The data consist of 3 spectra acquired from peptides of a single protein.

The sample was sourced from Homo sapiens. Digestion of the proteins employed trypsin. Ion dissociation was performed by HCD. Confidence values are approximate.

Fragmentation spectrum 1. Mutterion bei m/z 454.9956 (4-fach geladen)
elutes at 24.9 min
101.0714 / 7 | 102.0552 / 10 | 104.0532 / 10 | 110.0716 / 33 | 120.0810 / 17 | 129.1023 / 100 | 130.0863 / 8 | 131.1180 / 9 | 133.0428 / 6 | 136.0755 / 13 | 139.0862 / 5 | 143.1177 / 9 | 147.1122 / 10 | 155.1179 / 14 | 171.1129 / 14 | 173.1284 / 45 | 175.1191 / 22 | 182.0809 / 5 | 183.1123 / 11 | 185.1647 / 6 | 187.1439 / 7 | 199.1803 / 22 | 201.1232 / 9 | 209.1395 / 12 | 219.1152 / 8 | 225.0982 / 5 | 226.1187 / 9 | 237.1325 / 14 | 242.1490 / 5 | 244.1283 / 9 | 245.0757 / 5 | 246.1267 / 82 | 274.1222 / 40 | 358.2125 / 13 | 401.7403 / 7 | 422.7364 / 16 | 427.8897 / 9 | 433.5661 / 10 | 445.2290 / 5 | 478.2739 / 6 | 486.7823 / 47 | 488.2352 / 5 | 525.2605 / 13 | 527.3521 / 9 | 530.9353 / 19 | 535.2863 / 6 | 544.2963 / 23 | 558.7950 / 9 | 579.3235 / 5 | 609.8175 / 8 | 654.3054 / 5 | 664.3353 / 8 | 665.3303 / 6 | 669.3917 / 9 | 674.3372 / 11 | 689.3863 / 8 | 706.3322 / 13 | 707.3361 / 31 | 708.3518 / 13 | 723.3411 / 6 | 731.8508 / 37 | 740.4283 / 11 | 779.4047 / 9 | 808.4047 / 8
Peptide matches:
* ILKDEMN(+0.98)KEIEAARR: 99%
Assigned peaks:
102.0552 → Imm-E
104.0532 → Imm-M
175.1191 → y1
199.1803 → a2
358.2125 → y6^2+
422.7364 → y7^2+
478.2739 → y8-NH3^2+
486.7823 → y8^2+
488.2352 → y12^3+
530.9353 → y13^3+
535.2863 → y9-H2O^2+
544.2963 → y9^2+
609.8175 → y10^2+
665.3303 → y11-H2O^2+
674.3372 → y11^2+
708.3518 → b12^2+
723.3411 → y12-NH3^2+
731.8508 → y12^2+

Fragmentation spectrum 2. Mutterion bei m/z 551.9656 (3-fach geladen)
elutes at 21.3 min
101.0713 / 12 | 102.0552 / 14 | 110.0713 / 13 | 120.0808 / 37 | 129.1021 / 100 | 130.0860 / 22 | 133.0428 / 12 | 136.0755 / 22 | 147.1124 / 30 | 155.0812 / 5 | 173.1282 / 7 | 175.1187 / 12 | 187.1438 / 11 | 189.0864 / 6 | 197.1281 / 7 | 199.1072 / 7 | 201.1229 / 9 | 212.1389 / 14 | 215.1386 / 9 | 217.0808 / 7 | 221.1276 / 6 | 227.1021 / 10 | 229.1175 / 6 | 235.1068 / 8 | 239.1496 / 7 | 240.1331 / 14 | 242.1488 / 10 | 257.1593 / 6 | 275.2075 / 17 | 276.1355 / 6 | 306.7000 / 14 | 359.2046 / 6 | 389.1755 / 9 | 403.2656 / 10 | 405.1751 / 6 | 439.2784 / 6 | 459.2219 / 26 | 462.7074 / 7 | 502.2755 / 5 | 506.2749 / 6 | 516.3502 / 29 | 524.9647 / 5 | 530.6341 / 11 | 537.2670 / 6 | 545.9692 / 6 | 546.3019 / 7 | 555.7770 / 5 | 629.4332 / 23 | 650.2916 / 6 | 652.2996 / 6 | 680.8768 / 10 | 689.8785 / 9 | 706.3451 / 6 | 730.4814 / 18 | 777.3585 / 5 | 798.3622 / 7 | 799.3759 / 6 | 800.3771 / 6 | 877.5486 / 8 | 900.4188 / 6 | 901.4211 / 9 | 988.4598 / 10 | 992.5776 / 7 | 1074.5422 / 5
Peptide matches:
* M(+15.99)KEEKDFTILQKK: 99%
Assigned peaks:
101.0713 → Imm-Q
102.0552 → Imm-E
120.0808 → Imm-F
129.1021 → y1-H2O
130.0860 → y1-NH3
147.1124 → y1
212.1389 → b2-CH4SO
275.2075 → y2
276.1355 → b2
389.1755 → b6^2+
403.2656 → y3
405.1751 → b3
439.2784 → y7^2+
462.7074 → b7^2+
516.3502 → y4
530.6341 → parent-CH4SO^3+
629.4332 → y5
680.8768 → y11-H2O^2+
689.8785 → y11^2+
730.4814 → y6
877.5486 → y7
992.5776 → y8
1074.5422 → b9-CH4SO

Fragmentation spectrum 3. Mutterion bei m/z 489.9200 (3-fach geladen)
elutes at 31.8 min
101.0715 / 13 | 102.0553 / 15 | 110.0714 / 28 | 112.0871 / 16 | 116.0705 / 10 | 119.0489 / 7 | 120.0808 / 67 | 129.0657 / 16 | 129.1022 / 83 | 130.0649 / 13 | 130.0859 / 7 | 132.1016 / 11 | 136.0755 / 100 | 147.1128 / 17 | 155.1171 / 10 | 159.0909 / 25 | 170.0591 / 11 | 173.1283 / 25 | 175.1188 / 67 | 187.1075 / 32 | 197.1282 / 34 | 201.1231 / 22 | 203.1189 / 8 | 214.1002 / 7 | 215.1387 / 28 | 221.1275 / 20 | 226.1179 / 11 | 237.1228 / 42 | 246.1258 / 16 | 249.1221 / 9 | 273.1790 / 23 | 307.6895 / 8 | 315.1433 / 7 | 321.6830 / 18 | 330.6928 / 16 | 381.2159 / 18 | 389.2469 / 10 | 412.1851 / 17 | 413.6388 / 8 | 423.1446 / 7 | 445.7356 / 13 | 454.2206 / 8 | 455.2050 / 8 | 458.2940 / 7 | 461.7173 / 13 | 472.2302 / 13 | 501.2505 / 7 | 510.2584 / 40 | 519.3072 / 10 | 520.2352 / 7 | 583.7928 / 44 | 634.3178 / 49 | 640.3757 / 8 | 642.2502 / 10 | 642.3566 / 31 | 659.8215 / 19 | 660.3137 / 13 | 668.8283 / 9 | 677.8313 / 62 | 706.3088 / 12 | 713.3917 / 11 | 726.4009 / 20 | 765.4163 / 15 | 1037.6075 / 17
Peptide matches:
* LSTFEETN(+0.98)RTLR: 99%
Assigned peaks:
102.0553 → Imm-E
112.0871 → Imm-R-NH3
120.0808 → Imm-F
173.1283 → a2
175.1188 → y1
201.1231 → b2
273.1790 → y4^2+
330.6928 → y5^2+
381.2159 → y6^2+
389.2469 → y3
445.7356 → y7^2+
501.2505 → y8-H2O^2+
510.2584 → y8^2+
583.7928 → y9^2+
634.3178 → y10^2+
668.8283 → y11-H2O^2+
677.8313 → y11^2+

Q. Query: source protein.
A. Outer dense fiber protein 2 (ODF2, Q5BJF6).

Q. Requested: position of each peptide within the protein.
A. MKEEKDFTILQKK (186-198), LSTFEETNRTLR (260-271), ILKDEMNKEIEAARR (573-587).

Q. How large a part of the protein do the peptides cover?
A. 40 of its 829 residues (5%).